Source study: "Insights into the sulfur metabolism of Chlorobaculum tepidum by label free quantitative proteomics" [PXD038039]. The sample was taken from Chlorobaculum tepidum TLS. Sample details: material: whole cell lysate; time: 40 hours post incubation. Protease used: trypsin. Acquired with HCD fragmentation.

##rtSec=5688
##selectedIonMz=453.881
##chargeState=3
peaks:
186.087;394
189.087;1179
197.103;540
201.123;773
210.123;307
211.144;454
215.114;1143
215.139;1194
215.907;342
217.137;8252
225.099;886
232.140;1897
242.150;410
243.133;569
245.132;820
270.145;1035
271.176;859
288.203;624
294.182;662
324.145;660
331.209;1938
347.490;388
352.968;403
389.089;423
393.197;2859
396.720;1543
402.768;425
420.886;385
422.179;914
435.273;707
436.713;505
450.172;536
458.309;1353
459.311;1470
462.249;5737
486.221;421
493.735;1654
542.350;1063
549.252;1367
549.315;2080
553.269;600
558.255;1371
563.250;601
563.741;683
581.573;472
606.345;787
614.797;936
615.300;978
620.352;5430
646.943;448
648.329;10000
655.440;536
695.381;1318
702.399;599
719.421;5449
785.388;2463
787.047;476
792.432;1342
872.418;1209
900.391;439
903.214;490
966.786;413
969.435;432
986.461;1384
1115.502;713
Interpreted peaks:
232.140,y2
331.209,y3
462.249,y4
648.329,y5
785.388,y6
393.197,y6++
872.418,y7
436.713,y7++
986.461,y8
493.735,y8++
1115.502,y9
558.255,y9++
614.797,y10++
245.132,b2
215.114,y2-NH3
969.435,y8-NH3
549.252,y9-H2O++
217.137,a2
197.103,int SH-CO
215.139,int LE-CO
225.099,int SH
243.133,int LE
324.145,int HW
615.300,y10++ isotope
Plausible peptides:
- MLENSHWMVGR	99%
Monoisotopic mass: 1358.6224 Da
From protein: Uncharacterized protein (CT1804, Q8KBI3)
Location: 128-138
Species: Chlorobaculum tepidum
Measured neutral mass: 1358.621 Da
Order taken from the database: G10-R11
Likely also present: STVANFLR (2+), giving b2 189.087, y2 288.203, y3 435.273, y4 549.315, y5 620.352, y6 719.421